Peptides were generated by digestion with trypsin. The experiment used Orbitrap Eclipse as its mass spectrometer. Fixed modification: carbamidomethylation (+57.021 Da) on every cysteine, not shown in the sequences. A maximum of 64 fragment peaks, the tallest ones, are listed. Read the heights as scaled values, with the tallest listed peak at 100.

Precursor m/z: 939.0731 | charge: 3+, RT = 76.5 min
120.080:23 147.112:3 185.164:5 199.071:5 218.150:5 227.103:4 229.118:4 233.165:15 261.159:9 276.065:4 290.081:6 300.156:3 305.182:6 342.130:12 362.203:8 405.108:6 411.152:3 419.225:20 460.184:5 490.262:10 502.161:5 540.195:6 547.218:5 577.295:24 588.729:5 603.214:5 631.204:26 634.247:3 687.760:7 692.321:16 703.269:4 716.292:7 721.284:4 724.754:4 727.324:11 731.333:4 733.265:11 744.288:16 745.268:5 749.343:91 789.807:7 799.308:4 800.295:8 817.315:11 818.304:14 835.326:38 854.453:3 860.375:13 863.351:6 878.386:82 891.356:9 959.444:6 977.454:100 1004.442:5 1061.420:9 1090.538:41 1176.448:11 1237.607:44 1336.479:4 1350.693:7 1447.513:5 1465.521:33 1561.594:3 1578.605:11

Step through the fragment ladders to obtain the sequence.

Converting the precursor at m/z 939.0731 (3+) to neutral mass gives 2814.197 Da.

y ions read from the C-terminal end; the starting point is water plus a proton (19.018):
y1 147.112: +128.094 = K
y2 218.150: +71.038 = A
y3 305.182: +87.032 = S
y4 362.203: +57.021 = G
y5 419.225: +57.022 = G
y6 490.262: +71.037 = A
y7 577.295: +87.033 = S
y8 692.321: +115.026 = D
y9 749.343: +57.022 = G
y10 878.386: +129.043 = E
y11 977.454: +99.068 = V
y12 1090.538: +113.084 = L/I
y13 1237.607: +147.069 = F
y14 1350.693: +113.086 = L/I
Delta (MH+ - last y): 1464.51 = a stretch that the mass alone does not identify

b ladder (N-terminus first), start = proton (1.007):
b 300.156: +299.149 = a gap (could be L/I + W, in either order)
b 460.184: +160.028 = C(+57.02)
b 547.218: +87.034 = S
b 634.247: +87.029 = S
b 721.284: +87.037 = S
b 835.326: +114.042 = N
b 1061.420: +226.094 = a gap (could be E + P, in either order)
b 1176.448: +115.028 = D
b 1336.479: +160.031 = C(+57.02)
b 1465.521: +129.042 = E
b 1578.605: +113.084 = L/I

Result: {299.149}CSSSN{226.094}DCELFLVEGDSAGGSAK, incomplete where a mass is shown. Mass does not tell L from I, so L stands for either.

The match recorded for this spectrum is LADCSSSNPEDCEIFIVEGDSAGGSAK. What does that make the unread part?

LAD accounts for the 299.149 gap (calc. 299.148).
PE accounts for the 226.094 gap (calc. 226.095).
The peptide's calculated mass is 2814.196 Da.

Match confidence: 0.99
Peaks accounted for: 147.112: y1, 218.150: y2, 305.182: y3, 362.203: y4, 419.225: y5, 490.262: y6, 577.295: y7, 692.321: y8, 749.343: y9, 878.386: y10, 977.454: y11, 1090.538: y12, 1237.607: y13, 1350.693: y14, 300.156: b3, 460.184: b4, 547.218: b5, 634.247: b6, 721.284: b7, 835.326: b8, 1061.420: b10, 1176.448: b11, 1336.479: b12, 1465.521: b13, 1578.605: b14, 731.333: y9-H2O, 860.375: y10-H2O, 959.444: y11-H2O, 703.269: b7-H2O, 817.315: b8-H2O, 818.304: b8-NH3, 1447.513: b13-H2O, 227.103: int PE, 229.118: int VE, 233.165: int IF-CO, 261.159: int IF, 276.065: int DC, 290.081: int CE, 342.130: int PED, 405.108: int EDC, 502.161: int PEDC, 631.204: int PEDCE, 744.288: int PEDCEI, 120.080: immonium F